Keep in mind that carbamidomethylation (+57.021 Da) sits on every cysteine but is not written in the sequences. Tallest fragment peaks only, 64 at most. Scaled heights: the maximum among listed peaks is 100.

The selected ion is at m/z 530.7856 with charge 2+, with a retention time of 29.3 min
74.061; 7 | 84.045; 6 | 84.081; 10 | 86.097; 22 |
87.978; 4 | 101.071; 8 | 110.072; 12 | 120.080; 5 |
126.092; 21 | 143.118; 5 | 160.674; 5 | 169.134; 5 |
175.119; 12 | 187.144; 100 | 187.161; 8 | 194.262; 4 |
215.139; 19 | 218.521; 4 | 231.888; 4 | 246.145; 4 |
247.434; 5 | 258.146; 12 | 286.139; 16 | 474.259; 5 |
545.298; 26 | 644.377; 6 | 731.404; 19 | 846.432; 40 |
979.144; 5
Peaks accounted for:
y1+ +R	175.119
y3+ +K[Acetyl]E	474.259
y4+ +A	545.298
y5+ +V	644.377
y6+ +S	731.404
y7+ +D	846.432
b2+ +TL	215.139
a1+	74.061
a2+	187.144
int(SVA)	258.146
immonium E-H2O	84.045
immonium L/I	86.097
immonium K(ac)-NH3	126.092
immonium K(ac)	143.118
Sequence: TLDSVAK[Acetyl]ER
Conf.: 99%
Error: +0.6 ppm | Cleavages seen: 6 of 8 | From protein: Prelamin-A/C (Lmna, P48678) | Residues: 91-99 | Organism: Mus musculus | Neutral mass: 1059.557 Da | Order not shown by the fragments: T1-L2, K7-E8

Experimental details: The sample comes from Mus musculus. Experimental condition: strain: 3T3-L1; material: differentiating adipocyte cells; extract: acetyl-lysine peptide immunoaffinity enrichment. Digestion of the proteins employed trypsin. Recorded on Q Exactive HF.